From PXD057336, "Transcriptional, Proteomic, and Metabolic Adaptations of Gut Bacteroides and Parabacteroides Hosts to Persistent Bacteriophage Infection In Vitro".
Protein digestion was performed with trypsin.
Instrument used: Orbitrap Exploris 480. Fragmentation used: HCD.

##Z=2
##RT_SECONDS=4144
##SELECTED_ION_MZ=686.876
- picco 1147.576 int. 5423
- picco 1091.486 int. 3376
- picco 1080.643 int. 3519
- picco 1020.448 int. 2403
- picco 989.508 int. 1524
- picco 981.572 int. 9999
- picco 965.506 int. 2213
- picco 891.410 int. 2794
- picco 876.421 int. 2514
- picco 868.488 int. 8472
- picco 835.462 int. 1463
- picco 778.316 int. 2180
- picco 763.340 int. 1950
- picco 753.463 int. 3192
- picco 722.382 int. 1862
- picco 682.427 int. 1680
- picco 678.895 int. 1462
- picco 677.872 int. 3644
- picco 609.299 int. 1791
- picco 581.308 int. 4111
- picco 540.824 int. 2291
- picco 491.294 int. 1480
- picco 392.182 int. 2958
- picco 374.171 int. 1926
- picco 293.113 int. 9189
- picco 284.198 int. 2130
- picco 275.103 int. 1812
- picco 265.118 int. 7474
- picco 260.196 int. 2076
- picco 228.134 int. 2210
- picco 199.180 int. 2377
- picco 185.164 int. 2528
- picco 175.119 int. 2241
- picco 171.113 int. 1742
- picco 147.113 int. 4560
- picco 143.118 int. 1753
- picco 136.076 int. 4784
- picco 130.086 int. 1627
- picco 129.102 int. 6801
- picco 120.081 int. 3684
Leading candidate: EYVLDATHAILK
ID confidence: 99%
Mods: none
Calculated mass: 1371.7398 Da
Intensity explained: 59%
Bonds covered: 7 of 11
Labelled peaks: 129.102 = y1-H2O, 130.086 = y1-NH3, 136.076 = Imm-Y, 147.113 = y1, 260.196 = y2, 265.118 = a2, 275.103 = b2-H2O, 293.113 = b2, 374.171 = b3-H2O, 392.182 = b3, 491.294 = y9++, 540.824 = y10++, 677.872 = p-H2O++, 682.427 = y6, 753.463 = y7, 868.488 = y8, 981.572 = y9, 1080.643 = y10
Probably co-isolated: VQSALLEAMQER (2+), giving 175.119 = y1, 228.134 = b2, 763.340 = y6, 876.421 = y7, 989.508 = y8, 1147.576 = y10